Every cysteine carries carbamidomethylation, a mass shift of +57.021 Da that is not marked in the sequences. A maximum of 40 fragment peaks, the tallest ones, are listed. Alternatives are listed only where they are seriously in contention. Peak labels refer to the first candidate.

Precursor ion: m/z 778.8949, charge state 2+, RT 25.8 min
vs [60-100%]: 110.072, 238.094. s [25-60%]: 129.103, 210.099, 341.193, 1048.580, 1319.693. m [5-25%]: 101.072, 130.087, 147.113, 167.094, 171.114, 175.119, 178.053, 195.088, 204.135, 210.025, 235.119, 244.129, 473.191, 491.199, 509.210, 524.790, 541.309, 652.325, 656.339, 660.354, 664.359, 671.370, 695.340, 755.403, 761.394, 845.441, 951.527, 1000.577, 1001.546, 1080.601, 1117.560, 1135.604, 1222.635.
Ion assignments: 147.11 y(1) +K | 204.14 y(2) +G | 341.19 y(3) +H | 541.31 y(5) +TV | 656.34 y(6) +D | 755.40 y(7) +V | 951.53 y(9) +PV | 1048.58 y(10) +P | 524.79 y(10)^2 | 1135.60 y(11) +S | 1222.64 y(12) +S | 1319.69 y(13) +P | 660.35 y(13)^2 | 238.09 b(2) +(+43.01)-GH | 509.21 b(5) +PSS | 129.10 y(1)-18 | 130.09 y(1)-17 | 491.20 b(5)-18 | 210.10 a(2) | 167.09 internal-HG-28 | 195.09 internal-HG | 235.12 internal-HP | 110.07 imm H
Proposed peptides:
1) (+43.01)-GHPSSPPVVDTVHGK (99%)
Precursor mass error: +0.6 ppm
Share of listed intensity explained: 77%
Cleavages seen: 11 of 14
Source protein: Liver carboxylesterase 1 (CES1, P23141)
Position in protein: 18-32
Measured neutral mass: 1555.775 Da

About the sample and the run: Taxon: Homo sapiens. Recorded for this sample: material: liver tissue; method: LC-MS/MS, Q Exactive HF. Ion dissociation was performed by HCD.